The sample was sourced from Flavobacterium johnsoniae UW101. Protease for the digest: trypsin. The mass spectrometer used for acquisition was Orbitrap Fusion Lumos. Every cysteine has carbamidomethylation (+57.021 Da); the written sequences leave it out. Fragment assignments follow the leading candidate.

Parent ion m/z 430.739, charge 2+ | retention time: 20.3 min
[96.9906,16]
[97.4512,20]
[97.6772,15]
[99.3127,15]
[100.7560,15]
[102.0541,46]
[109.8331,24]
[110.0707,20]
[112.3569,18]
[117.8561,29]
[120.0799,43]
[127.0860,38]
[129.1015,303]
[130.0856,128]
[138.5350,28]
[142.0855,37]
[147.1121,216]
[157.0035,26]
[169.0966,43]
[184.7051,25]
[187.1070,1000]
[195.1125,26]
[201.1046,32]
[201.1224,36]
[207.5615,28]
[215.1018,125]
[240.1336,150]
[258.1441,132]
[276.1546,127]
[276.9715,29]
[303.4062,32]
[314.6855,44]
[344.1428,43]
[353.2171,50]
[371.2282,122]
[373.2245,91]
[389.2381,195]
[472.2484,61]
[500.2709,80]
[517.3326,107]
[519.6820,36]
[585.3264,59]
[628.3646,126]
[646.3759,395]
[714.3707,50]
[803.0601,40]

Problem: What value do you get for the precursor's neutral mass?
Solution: 859.463 Da, found by subtracting 1.00728 from the m/z and multiplying the difference by 2.

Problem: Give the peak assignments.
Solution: 147.1121 y1 +K | 276.1546 y2 +E | 389.2381 y3 +L | 517.3326 y4 +K | 646.3759 y5 +E | 373.2245 y6++ +V | 215.1018 b2 +DV | 344.1428 b3 +E | 585.3264 b5 +KL | 714.3707 b6 +E | 129.1015 y1-H2O | 130.0856 y1-NH3 | 258.1441 y2-H2O | 371.2282 y3-H2O | 628.3646 y5-H2O | 314.6855 y5-H2O++ | 187.1070 a2 | 500.2709 int. EKLE | 102.0541 immonium E

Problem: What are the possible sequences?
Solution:
  DVEKLEK (0.99)

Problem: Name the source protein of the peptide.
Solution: DNA helicase RecQ (Fjoh_0281, A5FNA4), residues 343 to 349.